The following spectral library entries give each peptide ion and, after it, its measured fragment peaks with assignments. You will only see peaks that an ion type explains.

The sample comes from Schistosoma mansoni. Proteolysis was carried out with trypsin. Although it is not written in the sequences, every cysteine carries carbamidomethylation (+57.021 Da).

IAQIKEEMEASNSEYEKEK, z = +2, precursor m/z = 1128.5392
<peaks>
157.1330, 3 <a(2)+>
185.1283, 13 <b(2)+>
200.1034, 7 <int AQ>
214.1555, 5 <int QI-CO>
242.1498, 5 <int QI>
242.1869, 6 <int IK>
258.1451, 8 <y(2)-H2O+>
276.1562, 7 <y(2)+>
285.1920, 2 <a(3)+>
313.1869, 100 <b(3)+>
387.1888, 4 <int KEE>
398.2767, 7 <a(4)+>
404.2499, 17 <y(3)+>
426.2703, 14 <b(4)+>
515.2815, 2 <y(4)-H2O+>
533.2948, 13 <y(4)+>
550.2482, 2 <int EYEK>
665.3992, 8 <b(6)-H2O+>
683.4088, 12 <b(6)+>
696.3555, 16 <y(5)+>
812.4506, 15 <b(7)+>
825.3990, 3 <y(6)+>
912.4295, 9 <y(7)+>
1026.4734, 10 <y(8)+>
1113.5107, 15 <y(9)+>
1120.0237, 4 <precursor-NH3++>
1143.5736, 5 <b(10)+>
1184.5361, 33 <y(10)+>
1212.5942, 3 <b(11)-H2O+>
1313.5885, 17 <y(11)+>
1444.6272, 34 <y(12)+>
1573.6768, 33 <y(13)+>
1684.7031, 22 <y(14)-H2O+>
1702.7072, 32 <y(14)+>
1813.7793, 3 <y(15)-NH3+>
1830.8024, 54 <y(15)+>
2256.0686, 49 <precursor+>
</peaks>
Probability: 99%

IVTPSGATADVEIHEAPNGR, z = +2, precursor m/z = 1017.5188
<peaks>
175.1186, 17 <y(1)+>
185.1650, 51 <a(2)+>
213.1597, 26 <b(2)+>
286.1399, 15 <int TPS>
313.1516, 17 <int PSGA>
443.2373, 74 <y(4)+>
514.2738, 94 <y(5)+>
643.3174, 40 <y(6)+>
687.3446, 25 <b(14)-H2O++>
780.3781, 100 <y(7)+>
893.4517, 80 <y(8)+>
1022.5006, 89 <y(9)+>
1121.5635, 35 <y(10)+>
1236.5867, 59 <y(11)+>
1307.6304, 91 <y(12)+>
1408.6787, 63 <y(13)+>
1720.8021, 94 <y(17)+>
</peaks>
Probability: 99%